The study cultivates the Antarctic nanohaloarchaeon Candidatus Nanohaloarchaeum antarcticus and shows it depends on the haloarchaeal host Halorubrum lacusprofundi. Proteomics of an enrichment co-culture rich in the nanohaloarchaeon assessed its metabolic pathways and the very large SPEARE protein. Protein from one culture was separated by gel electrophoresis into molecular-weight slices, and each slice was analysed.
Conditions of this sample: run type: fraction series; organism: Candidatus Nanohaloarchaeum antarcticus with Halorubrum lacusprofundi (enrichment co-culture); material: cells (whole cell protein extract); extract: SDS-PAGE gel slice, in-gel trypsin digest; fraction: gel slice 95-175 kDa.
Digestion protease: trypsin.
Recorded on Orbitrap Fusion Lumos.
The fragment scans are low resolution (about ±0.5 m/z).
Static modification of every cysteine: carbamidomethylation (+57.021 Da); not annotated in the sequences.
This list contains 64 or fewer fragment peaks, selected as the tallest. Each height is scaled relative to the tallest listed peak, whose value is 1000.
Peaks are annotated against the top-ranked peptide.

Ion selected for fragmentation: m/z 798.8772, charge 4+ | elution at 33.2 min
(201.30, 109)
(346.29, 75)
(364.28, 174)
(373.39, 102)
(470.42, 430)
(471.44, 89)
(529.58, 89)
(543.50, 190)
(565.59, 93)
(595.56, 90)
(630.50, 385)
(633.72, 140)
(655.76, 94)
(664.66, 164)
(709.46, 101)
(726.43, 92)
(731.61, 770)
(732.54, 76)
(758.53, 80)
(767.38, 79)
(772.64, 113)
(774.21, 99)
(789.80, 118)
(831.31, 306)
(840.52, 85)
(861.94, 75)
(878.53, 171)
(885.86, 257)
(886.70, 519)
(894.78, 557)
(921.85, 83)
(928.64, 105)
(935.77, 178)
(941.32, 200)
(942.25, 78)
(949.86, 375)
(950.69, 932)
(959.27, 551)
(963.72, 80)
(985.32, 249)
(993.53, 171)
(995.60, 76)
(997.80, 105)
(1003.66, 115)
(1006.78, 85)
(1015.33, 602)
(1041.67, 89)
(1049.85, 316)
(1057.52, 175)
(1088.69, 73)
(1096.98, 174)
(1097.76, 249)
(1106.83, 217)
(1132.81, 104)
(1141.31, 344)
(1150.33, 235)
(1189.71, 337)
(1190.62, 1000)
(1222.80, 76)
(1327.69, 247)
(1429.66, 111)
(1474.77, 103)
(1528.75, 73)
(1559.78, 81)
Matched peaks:
- y3, 373.39
- b9²⁺, 529.58
- y5, 543.50
- y6, 630.50
- y7, 731.61
- y7 13C, 732.54
- b21³⁺, 767.38
- b16²⁺, 861.94
- y8, 894.78
- b17²⁺, 935.77
- y9-H2O, 963.72
- b18²⁺, 985.32
- b19²⁺, 1049.85
- b9, 1057.52
- b20-H2O²⁺, 1097.76
- b20²⁺, 1106.83
- b21-H2O²⁺, 1141.31
- b21²⁺, 1150.33
- b14, 1528.75
Peptide: TLSHYEPNDLSAEAHGFVENSYTSGLTPR, high
Mods: none; Theoretical neutral mass: 3191.4796 Da; Precursor error: +0.0 ppm; Backbone bonds with an ion: 12 of 28; Order taken from the database: T1-D9, L10-A14, H15-G16, G25-L26, T27-R29